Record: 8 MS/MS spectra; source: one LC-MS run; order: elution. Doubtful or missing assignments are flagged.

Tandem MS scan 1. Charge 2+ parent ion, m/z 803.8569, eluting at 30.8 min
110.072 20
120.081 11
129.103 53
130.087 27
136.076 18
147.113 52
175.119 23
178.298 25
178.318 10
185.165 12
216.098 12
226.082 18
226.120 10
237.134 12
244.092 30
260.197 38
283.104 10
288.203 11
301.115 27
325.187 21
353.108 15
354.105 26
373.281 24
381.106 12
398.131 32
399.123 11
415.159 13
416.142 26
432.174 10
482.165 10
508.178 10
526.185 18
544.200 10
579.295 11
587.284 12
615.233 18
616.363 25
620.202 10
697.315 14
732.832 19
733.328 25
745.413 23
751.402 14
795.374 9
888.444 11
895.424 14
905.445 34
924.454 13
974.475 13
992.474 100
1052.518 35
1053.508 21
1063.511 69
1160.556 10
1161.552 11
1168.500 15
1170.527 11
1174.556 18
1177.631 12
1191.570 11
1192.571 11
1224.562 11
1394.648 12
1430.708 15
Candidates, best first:
#1 (+27.99)-TNGDQASC(+57.02)ENELLK [0.90]
Theoretical neutral mass: 1605.6941 Da
Cleavages seen: 11 of 13
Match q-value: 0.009
Order taken from the database: T1-N2, N10-E11
Peaks accounted for:
110.072 20 none
120.081 11 none
129.103 53 y1-18
130.087 27 y1-17
136.076 18 none
147.113 52 y1
175.119 23 none
178.298 25 none
178.318 10 none
185.165 12 none
216.098 12 a2
226.082 18 b2-18
226.120 10 none
237.134 12 none
244.092 30 b2
260.197 38 y2
283.104 10 b3-18
288.203 11 none
301.115 27 b3
325.187 21 none
353.108 15 none
354.105 26 none
373.281 24 y3
381.106 12 none
398.131 32 b4-18
399.123 11 none
415.159 13 internal NGDQ
416.142 26 b4
432.174 10 none
482.165 10 none
508.178 10 none
526.185 18 b5-18
544.200 10 b5
579.295 11 none
587.284 12 y10-18^2+
615.233 18 b6
616.363 25 y5
620.202 10 none
697.315 14 none
732.832 19 none
733.328 25 none
745.413 23 y6
751.402 14 none
795.374 9 none
888.444 11 none
895.424 14 none
905.445 34 y7
924.454 13 none
974.475 13 none
992.474 100 y8
1052.518 35 none
1053.508 21 none
1063.511 69 y9
1160.556 10 none
1161.552 11 none
1168.500 15 none
1170.527 11 none
1174.556 18 none
1177.631 12 none
1191.570 11 y10
1192.571 11 y10 13C
1224.562 11 none
1394.648 12 none
1430.708 15 none

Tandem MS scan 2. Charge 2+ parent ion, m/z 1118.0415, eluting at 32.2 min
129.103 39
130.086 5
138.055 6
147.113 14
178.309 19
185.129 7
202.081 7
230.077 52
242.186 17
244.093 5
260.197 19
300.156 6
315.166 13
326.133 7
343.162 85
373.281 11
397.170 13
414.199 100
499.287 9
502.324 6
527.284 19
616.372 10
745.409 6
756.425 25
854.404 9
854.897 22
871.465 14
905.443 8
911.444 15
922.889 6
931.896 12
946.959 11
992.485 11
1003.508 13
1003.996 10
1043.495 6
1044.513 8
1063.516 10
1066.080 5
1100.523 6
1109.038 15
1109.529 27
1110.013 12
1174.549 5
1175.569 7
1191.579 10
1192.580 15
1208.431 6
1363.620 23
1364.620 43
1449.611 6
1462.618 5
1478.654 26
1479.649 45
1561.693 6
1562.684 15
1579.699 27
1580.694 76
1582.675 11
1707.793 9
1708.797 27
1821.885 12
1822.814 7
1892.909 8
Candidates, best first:
#1 NDIALKTN(+0.98)GDQASC(+57.02)ENELLK with an M+1 precursor [0.90]
Theoretical neutral mass: 2233.0532 Da
Cleavages seen: 17 of 19
Order taken from the database: N1-D2, G9-D10
Peaks accounted for:
129.103 39 y1-18
130.086 5 y1-17
138.055 6 none
147.113 14 y1
178.309 19 none
185.129 7 internal IA
202.081 7 a2
230.077 52 b2
242.186 17 y2-18
244.093 5 internal DQ
260.197 19 y2
300.156 6 internal DIA
315.166 13 a3
326.133 7 b3-17
343.162 85 b3
373.281 11 y3
397.170 13 b4-17
414.199 100 b4
499.287 9 a5
502.324 6 y4
527.284 19 b5
616.372 10 y5
745.409 6 y6
756.425 25 b7
854.404 9 y15^2+
854.897 22 none
871.465 14 b8
905.443 8 y7
911.444 15 b9-17
922.889 6 b17-17^2+
931.896 12 none
946.959 11 none
992.485 11 y8
1003.508 13 none
1003.996 10 none
1043.495 6 b10
1044.513 8 none
1063.516 10 y9
1066.080 5 none
1100.523 6 none
1109.038 15 p-17^2+
1109.529 27 none
1110.013 12 none
1174.549 5 y10-17
1175.569 7 none
1191.579 10 y10
1192.580 15 y10 13C
1208.431 6 none
1363.620 23 y12
1364.620 43 y12 13C
1449.611 6 none
1462.618 5 none
1478.654 26 y13
1479.649 45 y13 13C
1561.693 6 y14-18
1562.684 15 y14-17
1579.699 27 y14
1580.694 76 y14 13C
1582.675 11 none
1707.793 9 y15
1708.797 27 y15 13C
1821.885 12 none
1822.814 7 none
1892.909 8 none

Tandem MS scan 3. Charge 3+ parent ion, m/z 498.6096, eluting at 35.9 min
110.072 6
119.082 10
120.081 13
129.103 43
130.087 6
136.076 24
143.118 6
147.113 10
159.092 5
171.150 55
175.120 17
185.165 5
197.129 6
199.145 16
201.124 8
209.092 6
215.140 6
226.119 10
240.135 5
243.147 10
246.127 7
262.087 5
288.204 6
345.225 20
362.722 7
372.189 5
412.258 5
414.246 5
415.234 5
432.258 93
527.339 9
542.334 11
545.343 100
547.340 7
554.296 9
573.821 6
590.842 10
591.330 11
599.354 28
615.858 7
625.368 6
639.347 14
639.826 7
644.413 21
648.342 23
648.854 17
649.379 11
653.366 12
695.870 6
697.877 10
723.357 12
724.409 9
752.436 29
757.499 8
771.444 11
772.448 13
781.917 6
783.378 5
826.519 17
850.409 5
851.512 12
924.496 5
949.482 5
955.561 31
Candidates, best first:
#1 VVNKES(+79.97)LVISGLR [0.99]
Theoretical neutral mass: 1492.8014 Da
Cleavages seen: 10 of 12
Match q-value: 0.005
Order taken from the database: N3-E5
Peaks accounted for:
110.072 6 none
119.082 10 none
120.081 13 none
129.103 43 none
130.087 6 none
136.076 24 none
143.118 6 none
147.113 10 none
159.092 5 none
171.150 55 a2
175.120 17 y1
185.165 5 none
197.129 6 none
199.145 16 b2
201.124 8 internal IS
209.092 6 none
215.140 6 none
226.119 10 none
240.135 5 none
243.147 10 internal NK
246.127 7 none
262.087 5 none
288.204 6 y2
345.225 20 y3
362.722 7 none
372.189 5 internal NKE
412.258 5 none
414.246 5 y4-18
415.234 5 y4-17
432.258 93 y4
527.339 9 none
542.334 11 y10-98^2+
545.343 100 y5
547.340 7 none
554.296 9 none
573.821 6 none
590.842 10 none
591.330 11 none
599.354 28 y11-98^2+
615.858 7 none
625.368 6 none
639.347 14 b6-98
639.826 7 y11-17^2+
644.413 21 y6
648.342 23 y11^2+
648.854 17 none
649.379 11 none
653.366 12 none
695.870 6 none
697.877 10 y12^2+
723.357 12 none
724.409 9 none
752.436 29 b7-98
757.499 8 y7
771.444 11 none
772.448 13 none
781.917 6 none
783.378 5 none
826.519 17 y8-98
850.409 5 b7
851.512 12 none
924.496 5 y8
949.482 5 b8
955.561 31 y9-98

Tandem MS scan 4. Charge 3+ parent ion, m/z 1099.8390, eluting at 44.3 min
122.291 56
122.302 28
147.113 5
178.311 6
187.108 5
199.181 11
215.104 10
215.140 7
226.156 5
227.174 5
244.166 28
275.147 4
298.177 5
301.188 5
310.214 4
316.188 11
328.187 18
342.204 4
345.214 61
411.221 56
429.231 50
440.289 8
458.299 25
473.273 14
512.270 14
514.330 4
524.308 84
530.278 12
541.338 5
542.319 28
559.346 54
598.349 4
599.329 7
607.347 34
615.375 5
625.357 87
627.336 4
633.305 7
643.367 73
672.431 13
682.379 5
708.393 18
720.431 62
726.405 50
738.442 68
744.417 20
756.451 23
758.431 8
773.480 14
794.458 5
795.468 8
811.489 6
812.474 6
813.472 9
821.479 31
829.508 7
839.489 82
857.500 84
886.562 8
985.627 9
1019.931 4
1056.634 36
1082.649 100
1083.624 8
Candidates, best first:
#1 ILDSVEDNYIVLNKDDNEEC(+57.02)GDIC(+57.02)PGTAK with an M+1 precursor [0.40]
Peaks accounted for:
122.291 56 none
122.302 28 none
147.113 5 y1
178.311 6 none
187.108 5 none
199.181 11 a2
215.104 10 none
215.140 7 none
226.156 5 none
227.174 5 b2
244.166 28 none
275.147 4 none
298.177 5 none
301.188 5 y3-18
310.214 4 none
316.188 11 none
328.187 18 none
342.204 4 b3
345.214 61 none
411.221 56 b4-18
429.231 50 b4
440.289 8 none
458.299 25 none
473.273 14 y5
512.270 14 none
514.330 4 none
524.308 84 none
530.278 12 none
541.338 5 none
542.319 28 none
559.346 54 none
598.349 4 none
599.329 7 none
607.347 34 none
615.375 5 none
625.357 87 none
627.336 4 none
633.305 7 y6
643.367 73 none
672.431 13 none
682.379 5 none
708.393 18 none
720.431 62 none
726.405 50 none
738.442 68 none
744.417 20 none
756.451 23 none
758.431 8 none
773.480 14 none
794.458 5 none
795.468 8 none
811.489 6 none
812.474 6 none
813.472 9 none
821.479 31 none
829.508 7 none
839.489 82 none
857.500 84 none
886.562 8 none
985.627 9 none
1019.931 4 none
1056.634 36 none
1082.649 100 none
1083.624 8 none

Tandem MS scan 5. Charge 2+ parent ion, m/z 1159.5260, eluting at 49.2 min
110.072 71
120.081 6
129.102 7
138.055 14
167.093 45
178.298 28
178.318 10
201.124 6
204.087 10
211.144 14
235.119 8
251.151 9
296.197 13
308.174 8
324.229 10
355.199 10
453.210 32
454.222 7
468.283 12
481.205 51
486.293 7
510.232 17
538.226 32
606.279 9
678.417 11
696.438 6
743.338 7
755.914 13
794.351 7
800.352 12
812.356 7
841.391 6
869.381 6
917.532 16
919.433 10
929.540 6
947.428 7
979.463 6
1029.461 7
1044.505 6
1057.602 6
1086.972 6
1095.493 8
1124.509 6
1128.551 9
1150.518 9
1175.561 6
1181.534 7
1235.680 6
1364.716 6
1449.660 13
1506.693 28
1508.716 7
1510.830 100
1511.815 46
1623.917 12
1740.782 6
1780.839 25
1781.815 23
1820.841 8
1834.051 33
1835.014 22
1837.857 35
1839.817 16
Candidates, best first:
#1 DDLHPSFPEVSFFH(+57.02)SEENK [0.65]
#2 DDLHPSFPE(+57.02)VSFFHSEENK [0.10]
Too few site-determining ions to place the modification firmly.
Peaks accounted for, assuming the first:
110.072 71 Imm-H
120.081 6 Imm-F
129.102 7 y1-18
138.055 14 none
167.093 45 none
178.298 28 none
178.318 10 none
201.124 6 none
204.087 10 none
211.144 14 none
235.119 8 none
251.151 9 none
296.197 13 none
308.174 8 none
324.229 10 none
355.199 10 none
453.210 32 a4
454.222 7 none
468.283 12 none
481.205 51 b4
486.293 7 none
510.232 17 none
538.226 32 none
606.279 9 y5
678.417 11 none
696.438 6 none
743.338 7 none
755.914 13 none
794.351 7 b7-18
800.352 12 y6
812.356 7 b7
841.391 6 none
869.381 6 none
917.532 16 none
919.433 10 y15^2+
929.540 6 none
947.428 7 y7
979.463 6 y16-17^2+
1029.461 7 b17^2+
1044.505 6 y17^2+
1057.602 6 none
1086.972 6 none
1095.493 8 none
1124.509 6 none
1128.551 9 none
1150.518 9 p-18^2+
1175.561 6 none
1181.534 7 y9
1235.680 6 none
1364.716 6 none
1449.660 13 none
1506.693 28 y12
1508.716 7 none
1510.830 100 none
1511.815 46 none
1623.917 12 none
1740.782 6 y14
1780.839 25 none
1781.815 23 b15-18
1820.841 8 y15-17
1834.051 33 none
1835.014 22 none
1837.857 35 y15
1839.817 16 none

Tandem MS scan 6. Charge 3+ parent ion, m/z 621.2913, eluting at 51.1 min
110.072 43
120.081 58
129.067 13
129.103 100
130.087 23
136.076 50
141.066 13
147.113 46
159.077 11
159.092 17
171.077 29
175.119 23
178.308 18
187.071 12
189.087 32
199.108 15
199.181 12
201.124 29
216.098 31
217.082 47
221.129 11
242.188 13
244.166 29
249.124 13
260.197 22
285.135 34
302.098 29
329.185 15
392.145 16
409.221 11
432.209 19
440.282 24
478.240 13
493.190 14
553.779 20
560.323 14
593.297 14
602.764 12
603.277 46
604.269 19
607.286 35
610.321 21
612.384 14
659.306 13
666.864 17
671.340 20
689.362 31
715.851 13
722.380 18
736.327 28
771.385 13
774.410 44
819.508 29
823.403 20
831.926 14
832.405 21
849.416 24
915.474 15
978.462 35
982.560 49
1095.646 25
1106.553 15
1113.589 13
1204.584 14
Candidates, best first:
#1 TDSQILKELEES(+79.97)SFR [0.98]
Theoretical neutral mass: 1860.8506 Da
Cleavages seen: 7 of 14
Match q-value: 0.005
Order taken from the database: T1-D2, S3-Q4, K7-E8, L9-S12, S13-F14
Peaks accounted for:
110.072 43 none
120.081 58 Imm-F
129.067 13 none
129.103 100 none
130.087 23 none
136.076 50 none
141.066 13 none
147.113 46 none
159.077 11 none
159.092 17 none
171.077 29 none
175.119 23 y1
178.308 18 none
187.071 12 none
189.087 32 a2
199.108 15 none
199.181 12 none
201.124 29 none
216.098 31 none
217.082 47 b2
221.129 11 none
242.188 13 none
244.166 29 none
249.124 13 none
260.197 22 none
285.135 34 none
302.098 29 none
329.185 15 internal SQI
392.145 16 none
409.221 11 y3
432.209 19 none
440.282 24 none
478.240 13 y4-98
493.190 14 none
553.779 20 y9-98^2+
560.323 14 none
593.297 14 none
602.764 12 y9^2+
603.277 46 none
604.269 19 none
607.286 35 y5-98
610.321 21 y10-98^2+
612.384 14 none
659.306 13 y10^2+
666.864 17 y11-98^2+
671.340 20 none
689.362 31 none
715.851 13 y11^2+
722.380 18 none
736.327 28 y6-98
771.385 13 none
774.410 44 y13-98^2+
819.508 29 none
823.403 20 y13^2+
831.926 14 y14-98^2+
832.405 21 none
849.416 24 y7-98
915.474 15 b8
978.462 35 y8-98
982.560 49 none
1095.646 25 none
1106.553 15 y9-98
1113.589 13 none
1204.584 14 none

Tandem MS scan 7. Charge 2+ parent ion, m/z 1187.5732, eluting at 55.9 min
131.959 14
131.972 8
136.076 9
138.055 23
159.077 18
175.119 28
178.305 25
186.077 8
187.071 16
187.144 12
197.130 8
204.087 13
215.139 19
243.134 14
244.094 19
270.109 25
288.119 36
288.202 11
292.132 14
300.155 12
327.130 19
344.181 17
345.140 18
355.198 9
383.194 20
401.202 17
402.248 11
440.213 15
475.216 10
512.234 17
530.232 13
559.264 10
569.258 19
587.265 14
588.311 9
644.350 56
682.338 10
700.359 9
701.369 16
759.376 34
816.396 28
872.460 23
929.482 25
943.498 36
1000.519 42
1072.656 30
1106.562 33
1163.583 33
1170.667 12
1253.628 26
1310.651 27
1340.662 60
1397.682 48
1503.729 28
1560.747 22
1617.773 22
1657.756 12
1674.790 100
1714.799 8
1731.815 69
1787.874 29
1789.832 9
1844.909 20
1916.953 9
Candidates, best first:
#1 GETLE(+57.02)IGNYSFYALDNQNLR [0.70]
Peaks accounted for:
131.959 14 none
131.972 8 none
136.076 9 Imm-Y
138.055 23 none
159.077 18 a2
175.119 28 y1
178.305 25 none
186.077 8 none
187.071 16 b2
187.144 12 internal TL-28
197.130 8 internal TL-18
204.087 13 none
215.139 19 internal TL
243.134 14 none
244.094 19 none
270.109 25 b3-18
288.119 36 b3
288.202 11 y2
292.132 14 none
300.155 12 internal LE(+57.02)
327.130 19 none
344.181 17 internal ETL
345.140 18 none
355.198 9 none
383.194 20 b4-18
401.202 17 b4
402.248 11 y3
440.213 15 none
475.216 10 none
512.234 17 none
530.232 13 none
559.264 10 none
569.258 19 b5-18
587.265 14 b5
588.311 9 none
644.350 56 y5
682.338 10 b6-18
700.359 9 b6
701.369 16 none
759.376 34 y6
816.396 28 none
872.460 23 y7
929.482 25 none
943.498 36 y8
1000.519 42 none
1072.656 30 none
1106.562 33 y9
1163.583 33 none
1170.667 12 none
1253.628 26 y10
1310.651 27 none
1340.662 60 y11
1397.682 48 none
1503.729 28 y12
1560.747 22 none
1617.773 22 y13
1657.756 12 y14-17
1674.790 100 y14
1714.799 8 none
1731.815 69 none
1787.874 29 y15
1789.832 9 none
1844.909 20 none
1916.953 9 none

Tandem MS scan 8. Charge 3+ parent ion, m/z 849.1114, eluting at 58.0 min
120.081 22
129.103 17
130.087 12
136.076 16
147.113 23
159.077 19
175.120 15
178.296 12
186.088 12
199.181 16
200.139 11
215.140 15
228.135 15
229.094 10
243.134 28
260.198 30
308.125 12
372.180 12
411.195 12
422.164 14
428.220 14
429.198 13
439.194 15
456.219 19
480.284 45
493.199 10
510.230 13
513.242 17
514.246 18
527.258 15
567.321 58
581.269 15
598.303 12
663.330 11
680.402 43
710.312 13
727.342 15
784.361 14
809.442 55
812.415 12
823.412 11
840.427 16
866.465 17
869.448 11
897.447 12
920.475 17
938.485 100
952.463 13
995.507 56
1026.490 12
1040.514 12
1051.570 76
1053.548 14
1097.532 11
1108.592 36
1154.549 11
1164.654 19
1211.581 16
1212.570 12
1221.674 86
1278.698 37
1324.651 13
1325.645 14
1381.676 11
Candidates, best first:
#1 GGNNLAAELE(+57.02)ANLGLIEEISGYLK [0.55]
#2 GGNNLAAE(+57.02)LEANLGLIEEISGYLK [0.15]
Too few site-determining ions to place the modification firmly.
Peaks accounted for, assuming the first:
120.081 22 none
129.103 17 y1-18
130.087 12 y1-17
136.076 16 Imm-Y
147.113 23 y1
159.077 19 none
175.120 15 none
178.296 12 none
186.088 12 internal AN
199.181 16 none
200.139 11 internal NL-28
215.140 15 internal EL-28
228.135 15 internal NL
229.094 10 b3
243.134 28 internal EL
260.198 30 y2
308.125 12 internal SGY
372.180 12 internal IEE
411.195 12 none
422.164 14 none
428.220 14 none
429.198 13 internal ELE(+57.02)
439.194 15 b5-17
456.219 19 b5
480.284 45 y4
493.199 10 none
510.230 13 b6-17
513.242 17 none
514.246 18 none
527.258 15 b6
567.321 58 y5
581.269 15 b7-17
598.303 12 b7
663.330 11 none
680.402 43 y6
710.312 13 b8-17
727.342 15 b8
784.361 14 none
809.442 55 y7
812.415 12 none
823.412 11 none
840.427 16 b9
866.465 17 none
869.448 11 none
897.447 12 none
920.475 17 y8-18
938.485 100 y8
952.463 13 none
995.507 56 none
1026.490 12 b10
1040.514 12 none
1051.570 76 y9
1053.548 14 none
1097.532 11 b11
1108.592 36 none
1154.549 11 none
1164.654 19 y10
1211.581 16 b12
1212.570 12 none
1221.674 86 y11
1278.698 37 none
1324.651 13 b13
1325.645 14 b13 13C
1381.676 11 b14

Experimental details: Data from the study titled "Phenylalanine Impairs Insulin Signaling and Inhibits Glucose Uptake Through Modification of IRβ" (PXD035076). The biological material was derived from Homo sapiens. Recorded for this sample: strain: HepG2; material: cells; genotype: ectopic expression of FLAG-tagged insulin receptor; extract: anti-FLAG immunoprecipitation of insulin receptor, on-bead trypsin digest. Proteolysis: trypsin. Instrument: Orbitrap Fusion Lumos (fragmentation by HCD).